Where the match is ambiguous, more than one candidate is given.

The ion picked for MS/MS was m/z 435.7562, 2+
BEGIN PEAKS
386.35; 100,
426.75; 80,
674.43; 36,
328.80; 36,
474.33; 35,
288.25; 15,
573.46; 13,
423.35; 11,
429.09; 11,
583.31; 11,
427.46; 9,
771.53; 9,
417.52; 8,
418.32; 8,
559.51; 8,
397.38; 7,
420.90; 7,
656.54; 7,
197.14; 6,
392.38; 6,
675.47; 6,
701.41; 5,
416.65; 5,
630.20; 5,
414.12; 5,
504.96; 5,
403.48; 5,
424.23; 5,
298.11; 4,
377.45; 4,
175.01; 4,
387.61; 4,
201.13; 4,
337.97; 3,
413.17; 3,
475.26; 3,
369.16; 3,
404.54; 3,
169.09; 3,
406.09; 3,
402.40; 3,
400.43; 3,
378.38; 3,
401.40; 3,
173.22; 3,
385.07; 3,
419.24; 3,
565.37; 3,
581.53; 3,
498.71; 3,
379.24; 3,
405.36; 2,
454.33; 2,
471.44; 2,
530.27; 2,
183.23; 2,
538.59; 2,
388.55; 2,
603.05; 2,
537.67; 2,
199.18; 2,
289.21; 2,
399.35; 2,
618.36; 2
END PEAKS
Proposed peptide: VPTVGELR
Conf.: near certain, 99%
Other candidates: n/a
Calculated monoisotopic mass: 869.4971 Da
Cleavages seen: 6 of 7
Precursor neutral mass: 869.498 Da
Order not shown by the fragments: L7-R8
Ions assigned: 197.14 is b2, 288.25 is y2, 328.80 is y6-H2O++, 386.35 is y7++, 397.38 is b4, 426.75 is precursor-H2O++, 454.33 is b5, 474.33 is y4, 475.26 is y4 M+1, 565.37 is b6-H2O, 573.46 is y5, 583.31 is b6, 674.43 is y6, 675.47 is y6 M+1, 771.53 is y7

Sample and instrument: Species in the dataset: Bathymodiolus thermophilus and Bathymodiolus azoricus. Sample conditions: material: gill tissue. The digesting enzyme was trypsin. MS2 resolution: low (0.5 m/z tolerance).